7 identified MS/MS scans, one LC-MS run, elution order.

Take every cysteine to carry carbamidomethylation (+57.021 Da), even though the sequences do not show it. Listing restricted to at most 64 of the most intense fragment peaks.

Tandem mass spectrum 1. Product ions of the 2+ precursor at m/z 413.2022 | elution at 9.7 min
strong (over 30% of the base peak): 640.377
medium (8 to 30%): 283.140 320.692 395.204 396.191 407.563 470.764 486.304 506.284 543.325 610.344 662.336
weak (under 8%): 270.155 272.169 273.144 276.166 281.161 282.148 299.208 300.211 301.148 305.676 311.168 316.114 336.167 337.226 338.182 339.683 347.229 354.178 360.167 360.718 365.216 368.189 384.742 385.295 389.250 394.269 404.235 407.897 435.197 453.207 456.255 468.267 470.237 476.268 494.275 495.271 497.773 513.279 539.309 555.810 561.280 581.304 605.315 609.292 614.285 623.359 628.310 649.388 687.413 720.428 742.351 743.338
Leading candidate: YGEELSK
ID confidence: high, 90%
Ion assignments: 347.229 [y3], 476.268 [y4], 605.315 [y5], 662.336 [y6]
Probably co-isolated: ARVEGNDVGYR (3+), giving 338.182 [y2], 395.204 [y3], 456.255 [b4], 494.275 [y4], 513.279 [b5], 742.351 [b7]

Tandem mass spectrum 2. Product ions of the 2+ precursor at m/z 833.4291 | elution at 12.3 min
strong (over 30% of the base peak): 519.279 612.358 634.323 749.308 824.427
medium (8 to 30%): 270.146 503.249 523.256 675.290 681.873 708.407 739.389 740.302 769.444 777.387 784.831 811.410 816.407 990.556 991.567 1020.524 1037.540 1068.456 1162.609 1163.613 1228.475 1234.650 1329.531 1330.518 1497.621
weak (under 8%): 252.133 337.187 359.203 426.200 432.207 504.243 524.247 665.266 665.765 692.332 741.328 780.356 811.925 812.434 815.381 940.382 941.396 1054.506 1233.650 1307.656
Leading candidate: IAVDTEPQAEPRPSR
ID confidence: high, 90%
Ion assignments: 359.203 [y3], 612.358 [y5], 812.434 [y7], 1037.540 [y9], 519.279 [y9^2], 634.323 [y11^2], 1054.506 [b10], 1307.656 [b12], 1020.524 [y9-17], 824.427 [parent-18^2], 426.200 [EPQA internal]
Probably co-isolated: TSDKAGDGTTTATVLAR (2+), giving 432.207 [b4], 503.249 [b5], 675.290 [b7], 990.556 [y10], 1162.609 [y12], 1233.650 [y13]

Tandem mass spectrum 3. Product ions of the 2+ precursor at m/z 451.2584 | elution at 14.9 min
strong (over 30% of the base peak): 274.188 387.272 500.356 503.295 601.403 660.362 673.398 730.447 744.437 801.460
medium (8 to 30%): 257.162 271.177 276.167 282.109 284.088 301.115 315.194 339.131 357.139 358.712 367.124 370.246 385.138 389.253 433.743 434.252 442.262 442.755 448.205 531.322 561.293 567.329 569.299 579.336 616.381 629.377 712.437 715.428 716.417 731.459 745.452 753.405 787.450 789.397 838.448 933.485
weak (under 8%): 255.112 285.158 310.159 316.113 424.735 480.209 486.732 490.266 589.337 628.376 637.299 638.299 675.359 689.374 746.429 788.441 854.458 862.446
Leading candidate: GNETLLVR
ID confidence: very high, 99%
Ion assignments: 274.188 [y2], 387.272 [y3], 500.356 [y4], 601.403 [y5], 730.447 [y6], 301.115 [b3], 257.162 [y2-17], 370.246 [y3-17], 712.437 [y6-18], 284.088 [b3-17], 385.138 [b4-17]
Probably co-isolated: VGAGLNITR (2+), giving 276.167 [y2], 285.158 [b4], 389.253 [y3], 503.295 [y4], 616.381 [y5], 673.398 [y6], 744.437 [y7], 801.460 [y8]

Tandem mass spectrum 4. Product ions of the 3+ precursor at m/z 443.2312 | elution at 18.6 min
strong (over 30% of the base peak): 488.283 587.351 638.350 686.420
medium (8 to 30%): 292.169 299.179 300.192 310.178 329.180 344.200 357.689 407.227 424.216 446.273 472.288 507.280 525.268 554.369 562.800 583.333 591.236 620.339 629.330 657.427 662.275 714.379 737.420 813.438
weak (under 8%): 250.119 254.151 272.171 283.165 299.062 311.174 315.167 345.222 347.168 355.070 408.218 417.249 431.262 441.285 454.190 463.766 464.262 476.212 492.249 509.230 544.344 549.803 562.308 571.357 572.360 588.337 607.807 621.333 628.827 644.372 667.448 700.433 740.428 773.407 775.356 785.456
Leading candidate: ADQSLVMHTLGR
ID confidence: very high, 99%
Ion assignments: 345.222 [y3], 446.273 [y4], 583.333 [y5], 292.169 [y5^2], 714.379 [y6], 357.689 [y6^2], 813.438 [y7], 407.227 [y7^2], 463.766 [y8^2], 507.280 [y9^2], 628.827 [y11^2], 283.165 [y5-18^2], 562.308 [y10-18^2], 562.800 [y10-17^2], 300.192 [SLV internal], 311.174 [QSL-18 internal], 329.180 [QSL internal], 344.200 [LVM internal]

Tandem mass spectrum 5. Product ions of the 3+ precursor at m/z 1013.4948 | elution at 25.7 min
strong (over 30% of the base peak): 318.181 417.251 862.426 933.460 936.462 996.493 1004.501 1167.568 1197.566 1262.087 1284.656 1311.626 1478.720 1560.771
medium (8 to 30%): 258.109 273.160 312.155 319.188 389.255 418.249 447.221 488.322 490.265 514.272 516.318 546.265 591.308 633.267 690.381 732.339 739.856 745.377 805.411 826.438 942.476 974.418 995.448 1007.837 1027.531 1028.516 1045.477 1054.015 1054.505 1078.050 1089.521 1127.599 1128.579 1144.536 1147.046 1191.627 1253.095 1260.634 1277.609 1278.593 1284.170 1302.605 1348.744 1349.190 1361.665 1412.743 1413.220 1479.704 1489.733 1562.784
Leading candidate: GLFVVETDADGRTQAPDVYAAGDVTGGGTAK
ID confidence: very high, 99%
Ion assignments: 490.265 [y6], 591.308 [y7], 690.381 [y8], 805.411 [y9], 862.426 [y10], 933.460 [y11], 1004.501 [y12], 1167.568 [y13], 1478.720 [y16], 739.856 [y16^2], 996.493 [y21^2], 1054.015 [y22^2], 1089.521 [y23^2], 1147.046 [y24^2], 1197.566 [y25^2], 1262.087 [y26^2], 1311.626 [y27^2], 318.181 [b3], 417.251 [b4], 516.318 [b5], 1260.634 [b12], 1361.665 [b13], 1489.733 [b14], 745.377 [b14^2], 1560.771 [b15], 936.462 [b18^2], 1045.477 [y22-17^2], 1253.095 [y26-18^2], 1302.605 [y27-18^2], 389.255 [a4], 488.322 [a5], 1007.837 [parent-17^3], 312.155 [PDV internal]

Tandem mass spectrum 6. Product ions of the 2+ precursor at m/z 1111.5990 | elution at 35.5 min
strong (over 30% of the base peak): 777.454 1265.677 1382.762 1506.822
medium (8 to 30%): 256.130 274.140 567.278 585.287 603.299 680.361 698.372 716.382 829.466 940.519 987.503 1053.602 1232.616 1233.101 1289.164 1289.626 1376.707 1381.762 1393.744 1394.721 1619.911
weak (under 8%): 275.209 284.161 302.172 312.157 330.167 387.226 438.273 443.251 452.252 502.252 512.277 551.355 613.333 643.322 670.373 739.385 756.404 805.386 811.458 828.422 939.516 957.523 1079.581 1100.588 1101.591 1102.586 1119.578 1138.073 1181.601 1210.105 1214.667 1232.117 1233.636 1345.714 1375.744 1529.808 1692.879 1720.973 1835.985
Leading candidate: SSVLDTILQPDLYPELYKK
ID confidence: very high, 99%
Ion assignments: 275.209 [y2], 438.273 [y3], 551.355 [y4], 777.454 [y6], 940.519 [y7], 1053.602 [y8], 1265.677 [y10], 1393.744 [y11], 1506.822 [y12], 1619.911 [y13], 1720.973 [y14], 1835.985 [y15], 274.140 [b3], 387.226 [b4], 502.252 [b5], 603.299 [b6], 716.382 [b7], 829.466 [b8], 957.523 [b9], 1375.744 [y11-18], 1376.707 [y11-17], 256.130 [b3-18], 585.287 [b6-18], 698.372 [b7-18], 811.458 [b8-18], 939.516 [b9-18], 1102.586 [parent-18^2], 312.157 [LDT-18 internal], 330.167 [LDT internal], 443.251 [LDTI internal]

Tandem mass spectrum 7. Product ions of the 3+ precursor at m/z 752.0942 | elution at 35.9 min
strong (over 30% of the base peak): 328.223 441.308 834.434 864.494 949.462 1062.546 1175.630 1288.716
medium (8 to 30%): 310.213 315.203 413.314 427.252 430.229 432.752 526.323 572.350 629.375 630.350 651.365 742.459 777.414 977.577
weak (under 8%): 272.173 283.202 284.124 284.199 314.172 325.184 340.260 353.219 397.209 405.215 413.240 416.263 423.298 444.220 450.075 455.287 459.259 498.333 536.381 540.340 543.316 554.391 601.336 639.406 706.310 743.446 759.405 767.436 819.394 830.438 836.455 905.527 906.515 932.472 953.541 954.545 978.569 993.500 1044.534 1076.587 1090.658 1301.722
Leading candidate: YLQPVPVGVPGELYIGGVGLAR
ID confidence: high, 90%
Ion assignments: 416.263 [y4], 572.350 [y6], 629.375 [y7], 742.459 [y8], 905.527 [y9], 1301.722 [y13], 651.365 [y13^2], 405.215 [b3], 601.336 [b5], 953.541 [b9], 954.545 [b9+i]
Probably co-isolated: TLIILDGFSLDAPK (2+), giving 315.203 [y3], 328.223 [b3], 430.229 [y4], 441.308 [b4], 543.316 [y5], 554.391 [b5], 630.350 [y6], 777.414 [y7], 834.434 [y8], 949.462 [y9], 1062.546 [y10], 1175.630 [y11], 1288.716 [y12]

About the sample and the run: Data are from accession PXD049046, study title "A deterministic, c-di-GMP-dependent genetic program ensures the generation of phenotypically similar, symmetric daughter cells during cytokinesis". Taxon: Myxococcus xanthus. Sample conditions: material: cells; treatment: biotin 100 µM and cephalexin 35 µg/ml; time: 4 h; medium: 1% CTT liquid medium; extract: streptavidin enrichment of biotinylated proteins, on-bead tryptic digest. Protein cleavage by trypsin. MS/MS on Orbitrap Exploris 480, fragmentation by HCD.